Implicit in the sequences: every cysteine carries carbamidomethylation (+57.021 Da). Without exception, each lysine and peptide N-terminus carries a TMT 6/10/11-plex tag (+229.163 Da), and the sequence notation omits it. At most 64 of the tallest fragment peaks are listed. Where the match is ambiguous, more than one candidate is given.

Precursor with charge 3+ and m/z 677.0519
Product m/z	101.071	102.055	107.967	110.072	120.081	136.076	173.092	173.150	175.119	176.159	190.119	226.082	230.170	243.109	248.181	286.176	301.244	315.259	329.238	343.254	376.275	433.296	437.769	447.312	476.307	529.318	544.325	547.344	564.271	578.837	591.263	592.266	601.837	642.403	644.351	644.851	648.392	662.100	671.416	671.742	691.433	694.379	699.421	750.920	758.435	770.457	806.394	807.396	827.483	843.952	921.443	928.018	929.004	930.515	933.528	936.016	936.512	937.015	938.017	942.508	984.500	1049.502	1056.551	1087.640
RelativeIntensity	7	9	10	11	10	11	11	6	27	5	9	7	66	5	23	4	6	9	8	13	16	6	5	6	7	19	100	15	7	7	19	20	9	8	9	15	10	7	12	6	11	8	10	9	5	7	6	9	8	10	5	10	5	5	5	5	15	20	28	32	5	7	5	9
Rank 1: LGELGAGN[Deamidated]GGVVNKER 99%
Mods: deamidation on N8
Calculated mass: 2028.1369 Da
Share of listed intensity explained: 47%
Stretches of unproven order: G2-E3, V12-E15
Peak labels: 102.06 imm E, 175.12 y1, 230.17 tag ion, 315.26 a1, 343.25 b1, 437.77 y5(2+), 529.32 b3, 544.33 y8(2+), 601.84 y9(2+), 642.40 b4, 694.38 y12(2+), 699.42 b5, 750.92 y13(2+), 758.44 y4-NH3, 770.46 b6, 827.48 b7, 843.95 y15(2+), 928.02 b15(2+), 942.51 b8, 1056.55 b10, 1087.64 y8

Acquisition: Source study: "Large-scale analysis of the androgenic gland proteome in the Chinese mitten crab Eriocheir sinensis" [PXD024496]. Sample origin: Eriocheir sinensis. Recorded for this sample: material: androgenic gland. Peptides were generated by digestion with trypsin. The spectra come from Q Exactive HF, and fragmentation was by HCD.